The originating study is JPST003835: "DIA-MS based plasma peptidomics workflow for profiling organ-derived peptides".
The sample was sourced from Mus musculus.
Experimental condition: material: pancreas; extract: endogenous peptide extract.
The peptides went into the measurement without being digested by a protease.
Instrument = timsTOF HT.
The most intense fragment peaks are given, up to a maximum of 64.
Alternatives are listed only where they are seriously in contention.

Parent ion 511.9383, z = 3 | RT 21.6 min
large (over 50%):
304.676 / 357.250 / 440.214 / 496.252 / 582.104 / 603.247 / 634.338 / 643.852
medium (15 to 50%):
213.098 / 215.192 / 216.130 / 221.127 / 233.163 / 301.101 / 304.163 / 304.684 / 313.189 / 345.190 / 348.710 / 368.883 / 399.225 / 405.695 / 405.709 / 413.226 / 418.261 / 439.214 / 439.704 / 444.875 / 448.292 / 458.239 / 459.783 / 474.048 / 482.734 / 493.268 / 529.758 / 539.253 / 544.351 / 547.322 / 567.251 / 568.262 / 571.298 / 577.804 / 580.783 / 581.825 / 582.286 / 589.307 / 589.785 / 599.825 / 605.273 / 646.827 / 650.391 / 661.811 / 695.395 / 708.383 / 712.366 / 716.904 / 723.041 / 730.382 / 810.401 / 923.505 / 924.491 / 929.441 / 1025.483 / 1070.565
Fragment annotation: y3 +LPK at 357.25; y6^2+ +GGH at 304.68; y7 +S at 695.40; y8 +D at 810.40; y8^2+ at 405.71; y9 +L at 923.51; y10 +F at 1070.57; y11^2+ +K at 599.83; y12-18^2+ at 634.34; y13-17^2+ at 708.38; b11-17^2+ at 580.78; a2 at 221.13
Sequences that fit:
1. TFSKFLDSGGHLPK | 99%
PTMs: none; Calculated mass: 1532.7987 Da; Precursor mass error: -3.7 ppm; Intensity explained: 20%; Backbone bonds with an ion: 7 of 13; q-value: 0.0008; Protein match: Protein disulfide-isomerase A2 (Pdia2, D3Z6P0); Position in protein: 489-502; Organism: Mus musculus; Observed mass: 1532.793 Da; Order not shown by the fragments: T1-S3, G9-H11, L12-K14